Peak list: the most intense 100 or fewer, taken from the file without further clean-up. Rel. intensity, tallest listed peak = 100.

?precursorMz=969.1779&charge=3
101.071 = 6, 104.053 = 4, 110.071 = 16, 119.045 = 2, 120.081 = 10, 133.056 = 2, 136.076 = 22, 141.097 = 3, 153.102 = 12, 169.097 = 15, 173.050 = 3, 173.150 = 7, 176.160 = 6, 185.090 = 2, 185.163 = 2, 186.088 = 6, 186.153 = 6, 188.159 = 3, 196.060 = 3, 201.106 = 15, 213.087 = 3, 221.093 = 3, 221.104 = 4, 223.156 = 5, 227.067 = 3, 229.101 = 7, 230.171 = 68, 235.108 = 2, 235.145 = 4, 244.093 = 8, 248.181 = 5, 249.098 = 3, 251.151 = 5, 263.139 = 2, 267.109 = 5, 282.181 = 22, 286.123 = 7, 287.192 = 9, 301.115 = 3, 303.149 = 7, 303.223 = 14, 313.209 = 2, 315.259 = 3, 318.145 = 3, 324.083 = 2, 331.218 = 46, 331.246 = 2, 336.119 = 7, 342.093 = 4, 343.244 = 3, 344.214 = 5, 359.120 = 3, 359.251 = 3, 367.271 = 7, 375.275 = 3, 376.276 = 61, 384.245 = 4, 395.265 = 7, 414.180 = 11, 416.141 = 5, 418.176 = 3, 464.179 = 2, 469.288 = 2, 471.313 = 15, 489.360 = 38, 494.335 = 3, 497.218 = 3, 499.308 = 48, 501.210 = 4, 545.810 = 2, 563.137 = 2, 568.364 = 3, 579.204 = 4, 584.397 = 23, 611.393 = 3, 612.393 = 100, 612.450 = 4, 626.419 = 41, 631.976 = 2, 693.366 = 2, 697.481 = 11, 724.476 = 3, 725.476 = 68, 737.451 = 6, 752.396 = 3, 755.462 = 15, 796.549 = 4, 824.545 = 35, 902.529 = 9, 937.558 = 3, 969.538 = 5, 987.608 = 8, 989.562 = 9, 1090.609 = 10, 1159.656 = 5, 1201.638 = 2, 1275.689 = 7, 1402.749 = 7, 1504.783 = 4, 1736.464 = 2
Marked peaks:
376.276  y1
489.360  y2
626.419  y3
755.462  y4
902.529  y5
989.562  y6
1090.609  y7
545.810  y7(2+)
1275.689  y9
752.396  y11(2+)
331.218  b1
499.308  b3
612.393  b4
725.476  b5
824.545  b6
987.608  b7
1159.656  b9
1402.749  b11
359.251  y1-NH3
737.451  y4-H2O
1201.638  y8-NH3
303.223  a1
471.313  a3
584.397  a4
697.481  a5
796.549  a6
169.097  int(PA)
186.088  int(GQ)
201.106  int(PM-CO)
213.087  int(DP)
221.093  int(YG)
223.156  int(HL-CO)
229.101  int(PM)
235.108  int(SF)
235.145  int(VY-CO)
244.093  int(DQ)
249.098  int(EH-H2O)
251.151  int(HL)
263.139  int(VY)
267.109  int(EH)
282.181  int(PAL)
286.123  int(PMG)
301.115  int(GDQ)
336.119  int(YGD)
359.120  int(DQD)
395.265  int(PALI)
414.180  int(FEH)
416.141  int(GDQD)
418.176  int(MGQT)
464.179  int(YGDQ)
494.335  int(PALIV)
501.210  int(SFEH)
101.071  immonium Q
104.053  immonium M
110.071  immonium H
120.081  immonium F
136.076  immonium Y
230.171  tag ion
Shortlist: {"[TMT6plex]-TPALIVYGDQDPMGQTSFEHLK[TMT6plex]": "99%"}
Molecular formula: C125[13C]8H207N29[15N]2O39S | Calculated mass: 2904.5097 Da | Mass error: +0.7 ppm | Explained intensity: 84% | Bonds covered: 16 of 21 | Protein: Putative protein-lysine deacylase ABHD14B (ABHD14B, Q96IU4)

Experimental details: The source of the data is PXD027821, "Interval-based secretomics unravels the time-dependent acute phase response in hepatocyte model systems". The sample material stems from Homo sapiens. Sample details: material: secretome (cell culture supernatant). Proteolytic enzyme: trypsin. MS/MS acquired on Q Exactive.